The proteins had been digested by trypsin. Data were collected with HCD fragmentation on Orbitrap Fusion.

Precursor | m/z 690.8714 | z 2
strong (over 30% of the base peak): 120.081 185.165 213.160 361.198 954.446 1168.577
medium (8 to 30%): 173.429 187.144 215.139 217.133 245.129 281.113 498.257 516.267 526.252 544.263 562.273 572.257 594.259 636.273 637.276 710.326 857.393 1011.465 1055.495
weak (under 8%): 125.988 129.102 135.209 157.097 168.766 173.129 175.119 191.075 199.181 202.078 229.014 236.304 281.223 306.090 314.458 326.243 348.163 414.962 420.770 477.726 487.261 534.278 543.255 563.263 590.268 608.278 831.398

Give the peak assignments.
175.119 y1 +R
361.198 y2 +W
563.263 y4 +SD
710.326 y5 +F
857.393 y6 +F
954.446 y7 +P
477.726 y7^2+
1055.495 y8 +T
1168.577 y9 +L
213.160 b2 +VL
326.243 b3 +L
185.165 a2
187.144 internal LT-28
215.139 internal LT
217.133 internal PF-28
245.129 internal PF
594.259 internal PFFSD
120.081 immonium F

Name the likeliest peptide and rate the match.
VLLTPFFSDWR
Estimated confidence: very high
Lower-ranked matches: -

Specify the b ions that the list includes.
b2 and b3.

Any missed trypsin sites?
The peptide contains none.